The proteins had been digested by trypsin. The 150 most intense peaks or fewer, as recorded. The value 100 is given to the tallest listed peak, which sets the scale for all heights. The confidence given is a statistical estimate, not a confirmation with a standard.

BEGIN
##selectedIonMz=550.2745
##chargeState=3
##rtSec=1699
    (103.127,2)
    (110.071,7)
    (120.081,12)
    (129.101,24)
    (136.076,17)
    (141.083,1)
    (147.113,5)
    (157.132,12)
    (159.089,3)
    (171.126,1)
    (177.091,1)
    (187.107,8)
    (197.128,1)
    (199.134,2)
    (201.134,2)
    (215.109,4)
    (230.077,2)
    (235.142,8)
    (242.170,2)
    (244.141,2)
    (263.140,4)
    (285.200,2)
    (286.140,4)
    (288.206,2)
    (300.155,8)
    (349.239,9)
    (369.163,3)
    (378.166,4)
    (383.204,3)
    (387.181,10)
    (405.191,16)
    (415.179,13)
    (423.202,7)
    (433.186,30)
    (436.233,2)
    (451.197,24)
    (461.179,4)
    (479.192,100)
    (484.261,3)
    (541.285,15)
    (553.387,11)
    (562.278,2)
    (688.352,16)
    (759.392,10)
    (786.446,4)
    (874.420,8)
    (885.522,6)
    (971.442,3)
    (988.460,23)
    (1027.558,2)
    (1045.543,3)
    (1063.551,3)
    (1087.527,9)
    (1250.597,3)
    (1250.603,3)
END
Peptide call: LADVYVNDAFGTAHR, probability 99%
Mods: none
Theoretical neutral mass: 1647.8005 Da
Precursor error: +0.7 ppm
Matched intensity: 32%
Bonds covered: 9 of 14
Marked peaks: 484.26 [y4] | 541.29 [y5] | 688.35 [y6] | 759.39 [y7] | 874.42 [y8] | 988.46 [y9] | 1087.53 [y10] | 1250.60 [y11] | 300.16 [b3] | 562.28 [b5] | 971.44 [y9-NH3] | 157.13 [a2] | 286.14 [internal ADV] | 378.17 [internal DVY] | 110.07 [H immonium] | 120.08 [F immonium] | 136.08 [Y immonium]